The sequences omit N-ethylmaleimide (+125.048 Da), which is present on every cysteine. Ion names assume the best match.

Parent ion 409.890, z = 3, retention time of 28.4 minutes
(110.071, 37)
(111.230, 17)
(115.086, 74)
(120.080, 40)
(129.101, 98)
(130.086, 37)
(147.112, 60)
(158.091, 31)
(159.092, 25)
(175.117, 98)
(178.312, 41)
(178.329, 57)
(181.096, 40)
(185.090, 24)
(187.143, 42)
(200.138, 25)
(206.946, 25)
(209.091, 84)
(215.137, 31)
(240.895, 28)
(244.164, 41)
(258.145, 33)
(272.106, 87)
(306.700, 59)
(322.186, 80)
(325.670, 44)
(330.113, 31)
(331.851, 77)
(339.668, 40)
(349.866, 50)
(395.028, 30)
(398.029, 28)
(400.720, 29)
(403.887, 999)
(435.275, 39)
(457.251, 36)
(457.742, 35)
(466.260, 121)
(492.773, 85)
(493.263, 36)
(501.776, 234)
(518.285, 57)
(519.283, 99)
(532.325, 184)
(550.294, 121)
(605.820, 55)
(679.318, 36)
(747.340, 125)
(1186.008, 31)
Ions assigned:
ion	m/z
imm. F	120.080
y1-NH3	158.091
y1	175.117
b2-NH3	209.091
y2	322.186
b6-H2O 2+	339.668
y6-NH3 2+	400.720
prec-H2O 3+	403.887
y3	435.275
y7-H2O 2+	457.251
y7-NH3 2+	457.742
y7 2+	466.260
y8-H2O 2+	492.773
y8-NH3 2+	493.263
y8 2+	501.776
y4	532.325
y9 2+	550.294
b6-NH3	679.318
Top hit: QPANREPIFR
Certainty: 99%
Modified residues: none | Chemical formula: C54H86N18O15 | Calculated monoisotopic mass: 1226.6520 Da | Intensity explained: 61% | Cleavages seen: 7 of 9 | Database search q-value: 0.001 | Observed mass: 1226.648 Da | Stretches of unproven order: N4-E6

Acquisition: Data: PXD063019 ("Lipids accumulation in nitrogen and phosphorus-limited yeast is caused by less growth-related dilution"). Organisms in this study: Yarrowia lipolytica and Rhodotorula toruloides. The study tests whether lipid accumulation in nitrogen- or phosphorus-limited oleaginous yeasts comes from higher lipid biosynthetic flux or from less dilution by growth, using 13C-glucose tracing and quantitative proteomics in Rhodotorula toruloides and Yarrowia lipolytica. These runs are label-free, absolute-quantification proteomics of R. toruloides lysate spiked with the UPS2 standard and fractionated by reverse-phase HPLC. Conditions of this sample: strain: IFO0880; material: cells; method: label-free data-dependent acquisition, Orbitrap Fusion Lumos. The protease used was trypsin. Fragmented using HCD.